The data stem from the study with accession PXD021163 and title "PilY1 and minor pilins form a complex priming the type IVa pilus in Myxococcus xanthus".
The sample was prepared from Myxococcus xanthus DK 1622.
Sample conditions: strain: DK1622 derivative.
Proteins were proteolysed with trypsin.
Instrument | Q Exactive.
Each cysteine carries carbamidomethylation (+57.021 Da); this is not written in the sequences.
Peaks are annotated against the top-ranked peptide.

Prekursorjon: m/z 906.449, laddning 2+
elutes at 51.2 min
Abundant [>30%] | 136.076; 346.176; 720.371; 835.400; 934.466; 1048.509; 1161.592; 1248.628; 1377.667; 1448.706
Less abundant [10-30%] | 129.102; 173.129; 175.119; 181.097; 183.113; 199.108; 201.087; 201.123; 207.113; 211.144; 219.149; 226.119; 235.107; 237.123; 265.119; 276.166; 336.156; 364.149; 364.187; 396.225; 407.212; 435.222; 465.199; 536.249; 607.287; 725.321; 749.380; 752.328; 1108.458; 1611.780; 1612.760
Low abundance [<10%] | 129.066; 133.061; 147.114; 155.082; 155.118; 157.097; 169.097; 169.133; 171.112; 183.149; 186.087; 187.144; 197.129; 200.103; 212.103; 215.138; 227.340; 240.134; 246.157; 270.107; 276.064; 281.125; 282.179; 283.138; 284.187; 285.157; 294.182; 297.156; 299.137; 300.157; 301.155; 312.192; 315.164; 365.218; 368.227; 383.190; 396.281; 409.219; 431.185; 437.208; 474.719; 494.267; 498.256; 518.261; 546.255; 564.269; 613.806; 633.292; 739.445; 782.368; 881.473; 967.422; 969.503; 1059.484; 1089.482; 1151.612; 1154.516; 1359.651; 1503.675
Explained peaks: y1+ +R (175.119) | y2+ +T (276.166) | y3+ +M (407.212) | y4+ +E (536.249) | y5+ +A (607.287) | y6+ +L (720.371) | y7+ +D (835.400) | y8+ +V (934.466) | y9+ +N (1048.509) | y10+ +L (1161.592) | y11+ +S (1248.628) | y12+ +E (1377.667) | y13+ +A (1448.706) | y14+ +Y (1611.780) | b2+ +VT (201.123) | b3+ +Y (364.187) | b4+ +A (435.222) | b5+ +E (564.269) | y12-H2O+ (1359.651) | b2-H2O+ (183.113) | b3-H2O+ (346.176) | b5-H2O+ (546.255) | b6-H2O+ (633.292) | a2+ (173.129) | int(AE) (201.087) | int(YA-CO) (207.113) | int(YA) (235.107) | int(TY-CO) (237.123) | int(TY) (265.119) | int(SLN-H2O) (297.156) | int(DLA) (300.157) | int(SLN) (315.164) | int(TYA) (336.156) | int(YAE) (364.149) | int(TYAE) (465.199) | imm(Y) (136.076)
Candidates, best first: {"VTYAESLNVDLAEMTR": "99%"}
Chemical formula: C77H126N20O28S | Calculated mass: 1810.8771 Da | Backbone bonds with an ion: 14 of 15 | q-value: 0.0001 | Neutral mass: 1810.883 Da